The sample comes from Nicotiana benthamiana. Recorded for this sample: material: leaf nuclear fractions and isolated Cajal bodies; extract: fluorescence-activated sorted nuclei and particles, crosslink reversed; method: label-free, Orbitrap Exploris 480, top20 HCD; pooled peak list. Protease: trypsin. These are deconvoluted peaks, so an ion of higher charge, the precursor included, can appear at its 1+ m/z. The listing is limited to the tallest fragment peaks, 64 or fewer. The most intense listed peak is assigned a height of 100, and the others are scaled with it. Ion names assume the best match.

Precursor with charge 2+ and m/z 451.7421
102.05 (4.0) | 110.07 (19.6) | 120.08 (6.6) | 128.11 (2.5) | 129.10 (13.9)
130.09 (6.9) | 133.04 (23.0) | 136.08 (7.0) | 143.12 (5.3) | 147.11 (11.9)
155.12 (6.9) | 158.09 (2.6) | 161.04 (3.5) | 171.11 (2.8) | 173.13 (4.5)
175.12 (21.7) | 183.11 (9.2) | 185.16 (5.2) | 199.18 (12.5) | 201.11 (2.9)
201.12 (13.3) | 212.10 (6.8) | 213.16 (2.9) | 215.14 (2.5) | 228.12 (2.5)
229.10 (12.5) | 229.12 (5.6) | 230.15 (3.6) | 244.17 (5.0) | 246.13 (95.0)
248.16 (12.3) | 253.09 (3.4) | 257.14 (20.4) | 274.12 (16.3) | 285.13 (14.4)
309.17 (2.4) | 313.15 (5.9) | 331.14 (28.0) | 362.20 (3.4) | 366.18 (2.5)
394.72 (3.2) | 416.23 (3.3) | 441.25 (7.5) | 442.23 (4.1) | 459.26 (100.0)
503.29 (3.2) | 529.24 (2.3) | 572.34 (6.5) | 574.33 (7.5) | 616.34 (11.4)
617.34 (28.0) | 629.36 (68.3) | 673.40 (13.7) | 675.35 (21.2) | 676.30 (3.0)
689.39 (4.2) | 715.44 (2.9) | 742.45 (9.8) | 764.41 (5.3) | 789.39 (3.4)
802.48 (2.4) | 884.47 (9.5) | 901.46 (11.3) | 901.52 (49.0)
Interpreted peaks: 459.26: y4+; 246.13: a2+; 629.36: y6+; 331.14: b3+; 133.04: a1+; 274.12: b2+; 129.10: y1-H2O+; 248.16: y2+; 147.11: y1+; 742.45: y7+; 441.25: y4-H2O+; 130.09: y1-NH3+; 212.10: internal PN; 572.34: y5+; 313.15: internal PNT; 143.12: internal LG-CO; 442.23: y4-NH3+; 230.15: y2-H2O+; 362.20: y3+; 171.11: internal LG
Likeliest peptide: C[Carbamidomethyl]LGIPNTK (near certain)
Calculated monoisotopic mass: 901.4691 Da
Precursor mass error: +0.6 ppm
Share of listed intensity explained: 53%
Bond coverage: 7 of 7
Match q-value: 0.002